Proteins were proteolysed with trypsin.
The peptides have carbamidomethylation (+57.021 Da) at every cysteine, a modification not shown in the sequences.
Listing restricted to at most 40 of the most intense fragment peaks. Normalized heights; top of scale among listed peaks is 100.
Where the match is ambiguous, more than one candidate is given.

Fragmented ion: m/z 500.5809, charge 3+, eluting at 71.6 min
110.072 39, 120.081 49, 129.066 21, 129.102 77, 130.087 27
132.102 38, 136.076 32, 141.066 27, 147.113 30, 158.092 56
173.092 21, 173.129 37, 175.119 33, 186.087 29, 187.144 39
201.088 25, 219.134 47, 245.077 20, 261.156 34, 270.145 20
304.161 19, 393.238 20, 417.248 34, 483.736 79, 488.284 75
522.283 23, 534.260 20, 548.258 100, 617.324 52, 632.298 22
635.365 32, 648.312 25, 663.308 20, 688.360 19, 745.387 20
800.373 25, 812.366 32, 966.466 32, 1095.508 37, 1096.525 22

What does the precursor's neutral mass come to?
Neutral mass: 1498.721 Da; formula: (m/z − 1.00728) × 3.

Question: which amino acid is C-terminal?
Leucine or isoleucine, L/I.

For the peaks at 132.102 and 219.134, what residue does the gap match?
For a gap of 87.032, the match is serine (S), with residue mass 87.032.

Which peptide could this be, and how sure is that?
RVHELSEDEVSSI [99%]

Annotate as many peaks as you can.
110.072 (immonium H), 120.081 (b2-NH3(2+)), 132.102 (y1), 219.134 (y2), 393.238 (b3), 483.736 (b8(2+)), 522.283 (b4), 548.258 (b9(2+)), 632.298 (b11-H2O(2+)), 635.365 (b5), 966.466 (b8), 1095.508 (b9)

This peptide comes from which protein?
Small ribosomal subunit protein uS13 (rpsM, P56020, Helicobacter pylori), residues 44 to 56.

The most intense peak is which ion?
The ion b9(2+) gives the peak at m/z 548.258; it corresponds to the first 9 residues (RVHELSEDE), charge 2+.

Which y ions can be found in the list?
y1 and y2.

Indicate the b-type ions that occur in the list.
b3, b4, b5, b8 and b9.